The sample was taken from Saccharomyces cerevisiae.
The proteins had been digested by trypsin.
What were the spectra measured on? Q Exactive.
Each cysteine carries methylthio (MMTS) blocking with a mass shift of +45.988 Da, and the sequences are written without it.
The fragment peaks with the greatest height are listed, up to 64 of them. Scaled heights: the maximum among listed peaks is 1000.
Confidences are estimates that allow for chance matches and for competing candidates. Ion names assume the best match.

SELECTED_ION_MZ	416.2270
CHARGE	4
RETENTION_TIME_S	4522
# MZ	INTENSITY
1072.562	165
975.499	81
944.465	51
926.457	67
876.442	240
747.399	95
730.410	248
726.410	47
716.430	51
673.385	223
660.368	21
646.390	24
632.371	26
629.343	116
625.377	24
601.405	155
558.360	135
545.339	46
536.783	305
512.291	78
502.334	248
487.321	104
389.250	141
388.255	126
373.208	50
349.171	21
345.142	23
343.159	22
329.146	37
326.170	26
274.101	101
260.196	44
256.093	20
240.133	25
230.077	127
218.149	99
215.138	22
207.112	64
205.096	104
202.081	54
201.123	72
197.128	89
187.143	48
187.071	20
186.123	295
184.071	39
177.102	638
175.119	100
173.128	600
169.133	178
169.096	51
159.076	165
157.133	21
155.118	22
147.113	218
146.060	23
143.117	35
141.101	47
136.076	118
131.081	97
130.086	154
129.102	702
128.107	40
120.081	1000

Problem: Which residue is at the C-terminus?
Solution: That is lysine (K).

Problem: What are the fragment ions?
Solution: 147.113 -> y1 +K, 545.339 -> y4 +RLE, 660.368 -> y5 +D, 747.399 -> y6 +S, 876.442 -> y7 +E, 1072.562 -> y9 +PV, 536.783 -> y9++, 629.343 -> y11++ +GK, 205.096 -> b2 +GF, 129.102 -> y1-H2O, 130.086 -> y1-NH3, 177.102 -> a2, 326.170 -> int(PVE), 120.081 -> immonium F

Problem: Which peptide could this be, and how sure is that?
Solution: GFSIGKPVESDRLEK (almost certain)

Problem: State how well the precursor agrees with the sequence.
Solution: We calculate m/z 416.2269, so the error is +0.3 ppm.

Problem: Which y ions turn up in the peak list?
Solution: y1, y4, y5, y6, y7, y9 and y11.